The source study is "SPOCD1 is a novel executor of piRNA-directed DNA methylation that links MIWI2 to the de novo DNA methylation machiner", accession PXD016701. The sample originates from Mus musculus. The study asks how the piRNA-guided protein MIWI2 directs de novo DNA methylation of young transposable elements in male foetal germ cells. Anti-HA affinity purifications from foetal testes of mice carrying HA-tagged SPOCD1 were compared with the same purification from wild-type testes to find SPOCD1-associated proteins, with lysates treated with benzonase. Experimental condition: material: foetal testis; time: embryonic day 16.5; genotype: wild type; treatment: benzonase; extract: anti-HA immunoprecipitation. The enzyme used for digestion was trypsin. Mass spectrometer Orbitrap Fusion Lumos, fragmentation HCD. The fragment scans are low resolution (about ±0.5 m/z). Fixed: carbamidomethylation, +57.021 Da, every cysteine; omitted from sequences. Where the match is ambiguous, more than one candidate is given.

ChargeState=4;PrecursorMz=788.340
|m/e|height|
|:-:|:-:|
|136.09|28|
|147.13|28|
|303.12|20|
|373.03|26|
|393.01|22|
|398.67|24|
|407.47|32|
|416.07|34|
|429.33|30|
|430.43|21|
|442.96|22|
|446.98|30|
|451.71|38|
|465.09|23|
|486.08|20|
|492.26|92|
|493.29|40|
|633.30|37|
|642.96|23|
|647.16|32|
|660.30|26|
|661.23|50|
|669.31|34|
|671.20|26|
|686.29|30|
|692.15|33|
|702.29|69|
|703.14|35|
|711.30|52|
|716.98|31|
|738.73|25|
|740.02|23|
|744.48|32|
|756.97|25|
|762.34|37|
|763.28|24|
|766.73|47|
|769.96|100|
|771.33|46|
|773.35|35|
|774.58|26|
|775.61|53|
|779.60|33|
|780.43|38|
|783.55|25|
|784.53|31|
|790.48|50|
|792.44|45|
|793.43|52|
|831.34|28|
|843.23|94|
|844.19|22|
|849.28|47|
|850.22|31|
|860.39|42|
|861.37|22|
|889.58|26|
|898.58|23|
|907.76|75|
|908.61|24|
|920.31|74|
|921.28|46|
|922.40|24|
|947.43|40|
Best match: SSNRSETSASDNTETYQEDTSSSGHPTFK - near certain, 99%
Modified residues: none | Formula: C126H192N38O57 | Bond coverage: 13 of 28 | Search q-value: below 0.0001 | Protein match: E3 ubiquitin-protein ligase RNF138 (Rnf138, Q9CQE0) | Protein's organism: Mus musculus | Order not shown by the fragments: S1-E6, S10-T13, Y16-T20, G24-H25, P26-F28
Matched peaks:
147.13 → y1
492.26 → y4
686.29 → y6
773.35 → y7
860.39 → y8
947.43 → y9
792.44 → y14^2+
843.23 → y15^2+
907.76 → y16^2+
661.23 → b6
762.34 → b7
849.28 → b8
920.31 → b9
784.53 → b15^2+
898.58 → y16-18^2+
831.34 → b8-18
669.31 → b13^2+ or y6-17
136.09 → imm. Y
493.29 → y4 iso1
850.22 → b8 iso1
861.37 → y8 iso1
921.28 → b9 iso1